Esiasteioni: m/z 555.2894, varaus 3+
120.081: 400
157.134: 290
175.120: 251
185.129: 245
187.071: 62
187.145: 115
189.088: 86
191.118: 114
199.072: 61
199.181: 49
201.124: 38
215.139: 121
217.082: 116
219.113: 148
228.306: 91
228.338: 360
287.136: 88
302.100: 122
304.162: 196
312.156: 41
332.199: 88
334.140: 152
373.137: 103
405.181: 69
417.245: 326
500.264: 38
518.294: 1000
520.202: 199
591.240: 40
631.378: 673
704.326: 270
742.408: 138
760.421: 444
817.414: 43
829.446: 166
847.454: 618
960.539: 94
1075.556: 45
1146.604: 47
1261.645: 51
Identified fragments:
175.120  y1 +R
304.162  y2 +E
417.245  y3 +I
518.294  y4 +T
631.378  y5 +L
760.421  y6 +E
847.454  y7 +S
960.539  y8 +L
1075.556  y9 +D
1146.604  y10 +A
185.129  b2 +LA
332.199  b3 +F
704.326  b7
817.414  b8 +L
287.136  y2-NH3
742.408  y6-H2O
829.446  y7-H2O
157.134  a2
187.071  int. AD
187.145  int. LT-CO
189.088  int. SE-CO
191.118  int. AF-CO
199.072  int. SE-H2O
201.124  int. LS
215.139  int. LT
217.082  int. SE
219.113  int. AF
302.100  int. DAD
334.140  int. FAD
373.137  int. ADAD
405.181  int. AFAD
120.081  Imm-F
Call: LAFADADLSELTIER - 0.99
Calculated mass: 1662.8465 Da | Error: -0.1 ppm | Share of listed intensity explained: 89% | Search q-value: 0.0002 | Measured neutral mass: 1662.846 Da

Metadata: The sample derives from Kingella kingae PYKK081. The sample: strain: KK03; genotype: wild type; material: purified type IV pili; medium: chocolate agar. For digestion, trypsin was used. Acquisition was done on Orbitrap Exploris 480.